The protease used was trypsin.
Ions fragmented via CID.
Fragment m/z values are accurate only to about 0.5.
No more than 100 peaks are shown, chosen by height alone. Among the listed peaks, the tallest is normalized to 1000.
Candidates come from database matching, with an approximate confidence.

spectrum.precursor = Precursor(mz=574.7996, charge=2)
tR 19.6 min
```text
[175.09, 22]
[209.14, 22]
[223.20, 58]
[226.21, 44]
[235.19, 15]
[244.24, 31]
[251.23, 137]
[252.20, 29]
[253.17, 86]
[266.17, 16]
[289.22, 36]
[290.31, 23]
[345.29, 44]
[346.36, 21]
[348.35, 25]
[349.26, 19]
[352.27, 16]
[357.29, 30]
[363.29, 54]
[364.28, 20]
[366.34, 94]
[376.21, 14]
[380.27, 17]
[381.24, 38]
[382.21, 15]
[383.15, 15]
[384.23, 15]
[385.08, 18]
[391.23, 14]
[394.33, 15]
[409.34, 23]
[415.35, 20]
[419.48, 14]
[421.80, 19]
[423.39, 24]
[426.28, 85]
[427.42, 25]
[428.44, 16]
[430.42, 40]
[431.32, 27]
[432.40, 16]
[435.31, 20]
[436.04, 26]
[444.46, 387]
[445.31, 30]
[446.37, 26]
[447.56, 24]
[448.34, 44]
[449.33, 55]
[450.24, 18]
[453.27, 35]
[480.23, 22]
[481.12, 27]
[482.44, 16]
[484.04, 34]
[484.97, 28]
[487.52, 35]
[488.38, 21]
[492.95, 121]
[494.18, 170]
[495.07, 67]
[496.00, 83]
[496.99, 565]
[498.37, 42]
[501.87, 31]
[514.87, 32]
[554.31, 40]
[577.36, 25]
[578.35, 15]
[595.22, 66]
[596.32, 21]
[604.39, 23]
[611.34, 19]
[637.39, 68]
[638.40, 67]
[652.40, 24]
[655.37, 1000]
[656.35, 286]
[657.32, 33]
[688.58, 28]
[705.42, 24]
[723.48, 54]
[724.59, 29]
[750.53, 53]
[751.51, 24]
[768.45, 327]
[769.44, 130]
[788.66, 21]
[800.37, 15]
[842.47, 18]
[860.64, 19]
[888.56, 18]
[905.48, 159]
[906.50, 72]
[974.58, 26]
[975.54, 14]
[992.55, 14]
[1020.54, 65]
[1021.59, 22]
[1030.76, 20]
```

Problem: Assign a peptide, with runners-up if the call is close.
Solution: KDHLTGAHNR
Match confidence: 99%

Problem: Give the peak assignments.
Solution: y6 655.37 | y8-H2O²⁺ 444.46 | y7 768.45 | y6 iso1 656.35 | b4 494.18 | y8 905.48 | y7 iso1 769.44 | y3 426.28 | y8 iso1 906.50 | y6-H2O 637.39 | b4 iso1 495.07 | y9 1020.54 | b3-H2O 363.29 | b7 723.48 | y7-H2O 750.53 | b2-H2O 226.21 | y5 554.31 | b3 381.24 | y2 289.22 | b2 244.24 | b7 iso1 724.59 | b9 974.58 | b5-H2O 577.36 | y3 iso1 427.42 | b7-H2O 705.42 | b6 652.40 | y9 iso1 1021.59 | y4-NH3 480.23 | y1 175.09 | b9 iso1 975.54

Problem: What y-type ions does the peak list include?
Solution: y1, y2, y3, y5, y6, y7, y8 and y9.